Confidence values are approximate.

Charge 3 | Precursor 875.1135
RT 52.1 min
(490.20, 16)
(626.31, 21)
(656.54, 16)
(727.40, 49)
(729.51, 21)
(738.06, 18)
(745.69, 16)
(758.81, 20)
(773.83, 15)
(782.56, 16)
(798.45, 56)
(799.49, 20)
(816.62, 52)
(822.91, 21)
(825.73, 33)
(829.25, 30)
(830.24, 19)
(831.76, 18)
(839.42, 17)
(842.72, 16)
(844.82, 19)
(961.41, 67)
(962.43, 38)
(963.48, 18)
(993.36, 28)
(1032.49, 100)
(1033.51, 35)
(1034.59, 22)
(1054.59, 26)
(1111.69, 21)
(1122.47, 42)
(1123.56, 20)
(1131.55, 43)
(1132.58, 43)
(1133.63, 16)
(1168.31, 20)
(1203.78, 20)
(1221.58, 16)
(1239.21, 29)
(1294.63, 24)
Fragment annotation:
- y6, 626.31
- y7 +T, 727.40
- y8 +A, 798.45
- y9 +Y, 961.41
- y10 +A, 1032.49
- y11 +V, 1131.55
- y12 +Y, 1294.63
- b10, 1054.59
- b11 +G, 1111.69
- b22(2+), 1168.31
- b23(2+) +A, 1203.78
- b24(2+) +A, 1239.21
- b13-18(2+), 656.54
- b14-18(2+), 738.06
- b16-18(2+), 822.91
- y8 isotope, 799.49
- y9 isotope, 962.43
- y10 isotope, 1033.51
Proposed peptide: VRDLGANQTVGFAYVAYATHEAAAK - 0.99
PTMs: none
Theoretical neutral mass: 2622.3190 Da
Precursor error: -0.1 ppm
Explained intensity: 55%
Source protein: Polyadenylate-binding protein (TCDM_00069, V5DUJ1)
Location: 215-239
Protein's organism: Trypanosoma cruzi
Order not shown by the fragments: V1-V10, F12-A13, H20-A22

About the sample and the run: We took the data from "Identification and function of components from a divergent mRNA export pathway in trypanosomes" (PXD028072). The sample originates from Trypanosoma cruzi Dm28c. The study looks for protein interactors of the mRNA export factors TcSub2 and TceIF4AIII in Trypanosoma cruzi, to find new parts of the trypanosome mRNA maturation and export machinery. Each bait purification is paired with a wild-type control purification. The sample: strain: Dm28c; genotype: wild type. The sample was digested using trypsin. The mass spectrometer was LTQ Orbitrap XL ETD. Low-resolution MS/MS; allow 0.5 m/z on fragment masses.